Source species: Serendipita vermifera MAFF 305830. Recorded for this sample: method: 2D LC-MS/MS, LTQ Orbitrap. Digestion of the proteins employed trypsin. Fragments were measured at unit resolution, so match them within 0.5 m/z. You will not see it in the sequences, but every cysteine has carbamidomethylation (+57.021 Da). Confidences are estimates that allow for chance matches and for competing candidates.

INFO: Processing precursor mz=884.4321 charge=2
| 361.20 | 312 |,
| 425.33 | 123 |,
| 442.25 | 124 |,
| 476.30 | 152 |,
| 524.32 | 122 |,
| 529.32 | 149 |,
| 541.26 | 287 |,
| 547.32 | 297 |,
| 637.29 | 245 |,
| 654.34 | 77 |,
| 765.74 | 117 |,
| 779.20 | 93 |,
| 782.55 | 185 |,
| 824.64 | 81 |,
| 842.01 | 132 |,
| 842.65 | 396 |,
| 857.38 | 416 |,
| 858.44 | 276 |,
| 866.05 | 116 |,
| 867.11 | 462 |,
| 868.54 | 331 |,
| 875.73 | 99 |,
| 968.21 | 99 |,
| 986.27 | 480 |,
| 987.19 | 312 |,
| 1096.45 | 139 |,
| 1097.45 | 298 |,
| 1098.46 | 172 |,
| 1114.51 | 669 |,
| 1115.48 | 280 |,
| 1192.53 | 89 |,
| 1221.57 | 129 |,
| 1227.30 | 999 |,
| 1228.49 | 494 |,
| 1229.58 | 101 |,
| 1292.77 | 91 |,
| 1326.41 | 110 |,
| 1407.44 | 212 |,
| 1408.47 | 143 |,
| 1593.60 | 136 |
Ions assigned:
361.20 y3+ +GER
476.30 y4+ +D
547.32 y5+ +A
857.38 y8+ +D(-18.01)NV
986.27 y9+ +E
1114.51 y10+ +Q
1227.30 y11+ +L
1326.41 y12+ +V
442.25 b4+
541.26 b5+ +V
654.34 b6+ +L
782.55 b7+ +Q
1221.57 b11+
1292.77 b12+ +A
1407.44 b13+ +D
1593.60 b15+ +GE
529.32 y5-H2O+
1096.45 y10-H2O+
1097.45 y10-NH3+
425.33 b4-NH3+
524.32 b5-NH3+
637.29 b6-NH3+
875.73 precursor-H2O++
858.44 y8+ 13C
987.19 y9+ 13C
1098.46 y10-NH3+ 13C
1115.48 y10+ 13C
1228.49 y11+ 13C
1408.47 b13+ 13C
Ranked matches: {"LVDNVLQED(-18.01)NVADGER": "80%", "LVDNVLQE(-18.01)DNVADGER": "5%", "something unlisted": "15%"}
Protein match: Ricin B lectin domain-containing protein (M408DRAFT_328562, A0A0C2XL12)
Position in protein: 67-82
Protein's organism: Serendipita vermifera